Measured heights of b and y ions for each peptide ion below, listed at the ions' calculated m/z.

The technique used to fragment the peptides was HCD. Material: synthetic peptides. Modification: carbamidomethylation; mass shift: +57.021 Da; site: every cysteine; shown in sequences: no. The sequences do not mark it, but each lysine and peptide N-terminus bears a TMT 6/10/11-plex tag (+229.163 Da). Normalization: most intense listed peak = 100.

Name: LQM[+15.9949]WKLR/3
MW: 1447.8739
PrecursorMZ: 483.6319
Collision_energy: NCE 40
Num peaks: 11
175.119 100 y1
288.203 13 y2
323.234 5 y3^2
343.254 53 b1
416.274 16 y4^2
471.313 58 b2
581.346 7 b5^2
618.348 7 b3
637.888 2 b6^2
645.461 4 y3
831.540 2 y4

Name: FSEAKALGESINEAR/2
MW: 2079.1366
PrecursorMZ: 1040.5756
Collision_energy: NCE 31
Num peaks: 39
175.119 61 y1
246.156 100 y2
375.199 9 y3
377.239 37 b1
464.271 13 b2
489.242 15 y4
593.313 43 b3
602.326 10 y5
603.368 5 b7^2
631.879 2 b8^2
664.350 19 b4
689.358 76 y6
696.400 9 b9^2
708.904 15 y11^2
739.916 10 b10^2
744.423 65 y12^2
796.458 13 b11^2
808.944 11 y13^2
818.400 11 y7
852.460 41 y14^2
853.480 13 b12^2
875.422 60 y8
918.001 33 b13^2
953.520 40 b14^2
988.506 39 y9
1021.608 49 b5
1059.543 54 y10
1092.645 37 b6
1205.729 38 b7
1262.751 12 b8
1391.793 45 b9
1416.801 19 y11
1478.826 9 b10
1487.838 25 y12
1591.910 8 b11
1616.880 8 y13
1703.913 23 y14
1834.995 29 b13
1906.032 19 b14

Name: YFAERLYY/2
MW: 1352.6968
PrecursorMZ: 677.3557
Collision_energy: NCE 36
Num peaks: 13
182.081 21 y1
345.145 27 y2
393.234 62 b1
448.745 100 b5^2
505.287 15 b6^2
540.302 77 b2
586.819 12 b7^2
611.339 98 b3
614.330 40 y4
740.382 87 b4
743.372 12 y5
814.409 27 y6
961.478 79 y7

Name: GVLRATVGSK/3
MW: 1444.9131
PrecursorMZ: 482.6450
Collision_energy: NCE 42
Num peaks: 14
287.192 12 b1
328.226 24 b4^2
376.276 34 y1
386.260 58 b2
414.269 5 b6^2
463.308 23 y2
499.344 33 b3
520.329 100 y3
530.837 3 y8^2
535.830 7 b9^2
580.372 3 y9^2
619.398 29 y4
720.445 13 y5
791.482 17 y6

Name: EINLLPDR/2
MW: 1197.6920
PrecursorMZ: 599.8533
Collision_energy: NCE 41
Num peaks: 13
175.119 100 y1
290.146 2 y2
359.213 43 b1
387.199 24 y3
472.297 23 b2
500.283 9 y4
586.340 97 b3
613.367 6 y5
699.424 53 b4
727.410 9 y6
812.508 14 b5
840.494 17 y7
1024.588 7 b7

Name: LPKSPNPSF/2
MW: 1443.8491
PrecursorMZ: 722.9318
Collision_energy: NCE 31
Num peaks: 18
253.118 4 y2
343.254 68 b1
350.171 24 y3
440.307 1 b2
442.802 17 b4^2
464.214 1 y4
491.328 1 b5^2
548.350 100 b6^2
551.808 9 y8^2
561.267 5 y5
596.876 12 b7^2
640.392 41 b8^2
648.299 4 y6
797.565 5 b3
884.597 8 b4
1005.557 2 y7
1095.693 16 b6
1102.609 74 y8

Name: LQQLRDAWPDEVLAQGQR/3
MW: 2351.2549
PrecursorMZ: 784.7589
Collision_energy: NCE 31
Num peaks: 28
175.119 47 y1
343.254 37 b1
360.199 7 y3
434.782 15 b5^2
471.313 13 b2
488.258 4 y4
492.295 43 b6^2
527.814 13 b7^2
556.788 16 y10^2
559.295 18 y5
599.371 10 b3
620.854 37 b8^2
672.379 19 y6
712.456 7 b4
726.893 100 b10^2
771.447 31 y7
791.415 28 b11^2
840.949 24 b12^2
897.491 24 b13^2
900.490 65 y8
933.010 21 b14^2
997.039 15 b15^2
1015.517 19 y9
1089.579 26 b17^2
1112.569 59 y10
1240.700 13 b8
1298.649 9 y11
1369.686 15 y12

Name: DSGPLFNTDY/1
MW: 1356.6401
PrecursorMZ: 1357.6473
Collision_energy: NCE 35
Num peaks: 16
182.081 1 y1
297.108 2 y2
345.197 67 b1
398.156 2 y3
432.229 42 b2
489.251 69 b3
586.303 39 b4
659.267 2 y5
699.387 100 b5
846.456 51 b6
869.404 4 y7
926.425 2 y8
960.499 44 b7
1013.457 1 y9
1061.547 8 b8
1176.573 33 b9